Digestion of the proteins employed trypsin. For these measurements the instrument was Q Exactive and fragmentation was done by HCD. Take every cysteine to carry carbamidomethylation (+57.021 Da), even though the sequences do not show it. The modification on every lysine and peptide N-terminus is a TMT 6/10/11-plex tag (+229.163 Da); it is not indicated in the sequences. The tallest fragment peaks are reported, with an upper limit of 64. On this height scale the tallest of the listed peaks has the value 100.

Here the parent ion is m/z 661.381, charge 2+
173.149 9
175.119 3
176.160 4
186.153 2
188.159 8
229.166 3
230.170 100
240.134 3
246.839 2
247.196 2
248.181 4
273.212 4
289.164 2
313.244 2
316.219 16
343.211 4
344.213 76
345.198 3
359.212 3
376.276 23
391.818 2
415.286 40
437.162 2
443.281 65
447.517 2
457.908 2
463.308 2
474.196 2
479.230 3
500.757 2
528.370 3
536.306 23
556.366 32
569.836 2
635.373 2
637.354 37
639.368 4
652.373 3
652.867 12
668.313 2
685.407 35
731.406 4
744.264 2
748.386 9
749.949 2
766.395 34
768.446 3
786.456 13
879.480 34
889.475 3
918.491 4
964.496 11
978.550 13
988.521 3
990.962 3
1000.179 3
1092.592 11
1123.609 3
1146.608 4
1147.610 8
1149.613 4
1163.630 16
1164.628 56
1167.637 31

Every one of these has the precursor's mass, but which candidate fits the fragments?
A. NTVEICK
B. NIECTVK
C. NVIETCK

Best fit: C
Count the b and y ions that match: 5 for A, 3 for B and 11 for C.

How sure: 99%
Interpreted peaks: 230.170 (tag ion), 316.219 (a(1)), 344.213 (b(1)), 376.276 (y(1)), 415.286 (a(2)), 443.281 (b(2)), 528.370 (a(3)), 536.306 (y(2)), 556.366 (b(3)), 637.354 (y(3)), 652.373 (precursor-H2O++), 652.867 (precursor-NH3++), 685.407 (b(4)), 748.386 (y(4)-H2O), 766.395 (y(4)), 768.446 (b(5)-H2O), 786.456 (b(5)), 879.480 (y(5)), 978.550 (y(6))